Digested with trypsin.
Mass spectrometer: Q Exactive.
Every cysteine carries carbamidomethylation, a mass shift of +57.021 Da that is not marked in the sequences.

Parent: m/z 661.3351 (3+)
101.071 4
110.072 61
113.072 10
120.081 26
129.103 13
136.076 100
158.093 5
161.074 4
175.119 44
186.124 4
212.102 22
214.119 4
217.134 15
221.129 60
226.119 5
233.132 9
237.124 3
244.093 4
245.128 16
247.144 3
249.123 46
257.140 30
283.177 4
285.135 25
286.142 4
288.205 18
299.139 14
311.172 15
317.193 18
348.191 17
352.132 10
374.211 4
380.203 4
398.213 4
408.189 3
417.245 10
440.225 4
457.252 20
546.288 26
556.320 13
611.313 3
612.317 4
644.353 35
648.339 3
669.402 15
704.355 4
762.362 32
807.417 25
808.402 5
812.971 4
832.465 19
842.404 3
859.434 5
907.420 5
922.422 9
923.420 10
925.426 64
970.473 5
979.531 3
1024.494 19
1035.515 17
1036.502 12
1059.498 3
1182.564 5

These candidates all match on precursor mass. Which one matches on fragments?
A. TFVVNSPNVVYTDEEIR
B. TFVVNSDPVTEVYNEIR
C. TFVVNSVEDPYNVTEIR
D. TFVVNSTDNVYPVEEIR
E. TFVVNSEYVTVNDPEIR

TFVVNSPNVVYTDEEIR, labeled A.

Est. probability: 99%
Identified fragments:
  120.081 Imm-F
  136.076 Imm-Y
  158.093 y1-NH3+
  175.119 y1+
  186.124 int. VN-CO
  212.102 int. PN
  214.119 int. VN
  221.129 a2+
  247.144 int. FV
  249.123 b2+
  288.205 y2+
  311.172 int. PNV
  348.191 b3+
  417.245 y3+
  546.288 y4+
  648.339 b6+
  762.362 y6+
  842.404 b8-NH3+
  859.434 b8+
  907.420 y7-H2O+
  925.426 y7+
  1024.494 y8+